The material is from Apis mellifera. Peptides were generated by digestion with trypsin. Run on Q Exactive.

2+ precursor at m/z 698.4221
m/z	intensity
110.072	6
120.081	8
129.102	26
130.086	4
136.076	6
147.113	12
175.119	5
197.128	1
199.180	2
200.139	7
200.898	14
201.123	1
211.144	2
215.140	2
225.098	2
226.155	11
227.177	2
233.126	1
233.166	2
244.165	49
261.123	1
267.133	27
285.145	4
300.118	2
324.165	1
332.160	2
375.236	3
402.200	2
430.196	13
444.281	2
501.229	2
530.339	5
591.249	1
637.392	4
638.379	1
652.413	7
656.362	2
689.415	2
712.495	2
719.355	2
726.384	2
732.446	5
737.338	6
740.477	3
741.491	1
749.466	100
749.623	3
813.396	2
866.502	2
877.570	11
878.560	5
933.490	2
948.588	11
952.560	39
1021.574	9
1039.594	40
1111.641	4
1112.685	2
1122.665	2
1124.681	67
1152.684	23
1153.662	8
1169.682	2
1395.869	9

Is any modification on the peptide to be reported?
No, none to report.

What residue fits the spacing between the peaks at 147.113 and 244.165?
The spacing comes out at 97.052. That corresponds to proline (P), residue mass 97.053.

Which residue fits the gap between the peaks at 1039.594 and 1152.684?
Spacing 113.090 -> leucine or isoleucine (L/I), residue mass 113.084.

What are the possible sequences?
* ILFRPIPDSLPK [0.99]

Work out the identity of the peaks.
- 120.081: imm F
- 129.102: y1-H2O
- 130.086: y1-NH3
- 147.113: y1
- 199.180: a2
- 226.155: y2-H2O
- 227.177: b2
- 244.165: y2
- 300.118: internal-PDS
- 444.281: y4
- 530.339: b4
- 656.362: y6
- 689.415: prec-H2O++
- 740.477: b6
- 866.502: y8
- 952.560: b8
- 1021.574: b9-H2O
- 1039.594: b9
- 1124.681: a10
- 1152.684: b10
- 1169.682: y10

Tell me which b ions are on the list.
b2, b4, b6, b8, b9 and b10.

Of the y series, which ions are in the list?
y1, y2, y4, y6, y8 and y10.

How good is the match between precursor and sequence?
We calculate m/z 698.4216, so the error is +0.8 ppm.

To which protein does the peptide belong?
Prohibitin (408412, A0A7M7GMA7), residues 93 to 104.